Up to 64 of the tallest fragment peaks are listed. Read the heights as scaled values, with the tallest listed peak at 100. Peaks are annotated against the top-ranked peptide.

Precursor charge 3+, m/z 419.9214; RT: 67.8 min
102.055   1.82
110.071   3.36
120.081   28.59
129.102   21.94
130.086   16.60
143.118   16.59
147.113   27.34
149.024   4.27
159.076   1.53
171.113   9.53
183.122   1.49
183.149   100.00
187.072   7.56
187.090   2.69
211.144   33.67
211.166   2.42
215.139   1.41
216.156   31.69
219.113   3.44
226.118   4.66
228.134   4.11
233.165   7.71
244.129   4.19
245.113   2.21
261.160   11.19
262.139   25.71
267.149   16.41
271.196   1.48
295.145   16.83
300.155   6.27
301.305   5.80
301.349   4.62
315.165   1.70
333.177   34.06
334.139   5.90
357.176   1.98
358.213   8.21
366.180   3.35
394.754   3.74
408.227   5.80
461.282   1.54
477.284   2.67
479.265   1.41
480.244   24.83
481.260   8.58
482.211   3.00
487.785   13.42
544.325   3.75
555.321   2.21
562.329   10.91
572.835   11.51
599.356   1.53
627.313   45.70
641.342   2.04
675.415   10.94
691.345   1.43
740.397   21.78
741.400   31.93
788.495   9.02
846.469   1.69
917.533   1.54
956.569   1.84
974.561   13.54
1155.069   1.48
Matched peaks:
147.113 → y1 +K
461.282 → y4 +RSA
562.329 → y5 +T
675.415 → y6 +I
788.495 → y7 +L
394.754 → y7^2+
917.533 → y8 +E
974.561 → y9 +G
487.785 → y9^2+
544.325 → y10^2+ +I
572.835 → y11^2+ +G
171.113 → b2 +IG
477.284 → b9^2+
129.102 → y1-H2O
130.086 → y1-NH3
479.265 → y9-NH3^2+
143.118 → a2
228.134 → internal-GIG
300.155 → internal-IGE
357.176 → internal-GIGE
102.055 → immonium E
Peptide: IGIGELITRSAK [99%]
Modified residues: none; Chemical formula: C55H100N16O17; Explained intensity: 26%; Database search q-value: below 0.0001; Taxon: Mus musculus; Neutral mass: 1256.742 Da; Order taken from the database: S10-A11

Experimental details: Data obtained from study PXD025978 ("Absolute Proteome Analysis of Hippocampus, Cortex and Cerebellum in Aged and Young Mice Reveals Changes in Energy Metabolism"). Sample source (organism): Mus musculus. Recorded for this sample: strain: C57BL/10J; extract: SDS lysate, MED FASP LysC and trypsin digest. Cleaved with trypsin. The instrument in this experiment was Q Exactive HF; ions were fragmented by HCD.